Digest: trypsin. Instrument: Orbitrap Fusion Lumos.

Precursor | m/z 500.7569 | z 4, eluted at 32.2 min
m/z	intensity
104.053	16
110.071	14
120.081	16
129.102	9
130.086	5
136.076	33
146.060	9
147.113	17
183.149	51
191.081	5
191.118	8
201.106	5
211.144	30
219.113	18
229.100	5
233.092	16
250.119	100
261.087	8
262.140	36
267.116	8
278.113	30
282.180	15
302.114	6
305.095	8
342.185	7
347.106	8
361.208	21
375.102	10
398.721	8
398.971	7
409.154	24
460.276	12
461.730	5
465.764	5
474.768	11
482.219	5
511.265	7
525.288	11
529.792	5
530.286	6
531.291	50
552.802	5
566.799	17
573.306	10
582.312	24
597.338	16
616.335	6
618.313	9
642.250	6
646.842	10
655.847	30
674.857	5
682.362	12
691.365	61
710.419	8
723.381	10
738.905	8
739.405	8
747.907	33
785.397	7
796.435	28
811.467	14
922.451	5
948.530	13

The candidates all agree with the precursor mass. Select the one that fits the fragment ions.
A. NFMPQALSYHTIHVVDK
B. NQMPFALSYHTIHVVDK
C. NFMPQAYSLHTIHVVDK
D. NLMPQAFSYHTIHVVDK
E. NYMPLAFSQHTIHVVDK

E, that is, NYMPLAFSQHTIHVVDK. Counting the matched b and y ions gives 9 for A, 9 for B, 9 for C, 9 for D and 17 for E.

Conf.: 99%
Assigned peaks:
m/z 104.05: imm(M)
m/z 110.07: imm(H)
m/z 120.08: imm(F)
m/z 129.10: y1-18
m/z 130.09: y1-17
m/z 136.08: imm(Y)
m/z 147.11: y1
m/z 183.15: int. PL-28
m/z 191.12: int. AF-28
m/z 201.11: int. MP-28
m/z 211.14: int. PL
m/z 219.11: int. AF
m/z 229.10: int. MP
m/z 250.12: a2
m/z 261.09: b2-17
m/z 262.14: y2
m/z 278.11: b2
m/z 282.18: int. PLA
m/z 342.19: int. MPL
m/z 361.21: y3
m/z 398.72: y14(4+)
m/z 398.97: y14(4+) 13C
m/z 409.15: b3
m/z 460.28: y4
m/z 465.76: y8-18(2+)
m/z 474.77: y8(2+)
m/z 529.79: y9-18(2+)
m/z 530.29: y9-17(2+)
m/z 531.29: y14(3+)
m/z 573.31: y10-18(2+)
m/z 582.31: y10(2+)
m/z 597.34: y5
m/z 646.84: y11-18(2+)
m/z 655.85: y11(2+)
m/z 682.36: y12-18(2+)
m/z 691.37: y12(2+)
m/z 710.42: y6
m/z 738.91: y13-18(2+)
m/z 739.41: y13-18(2+) 13C
m/z 747.91: y13(2+)
m/z 796.44: y14(2+)
m/z 811.47: y7
m/z 948.53: y8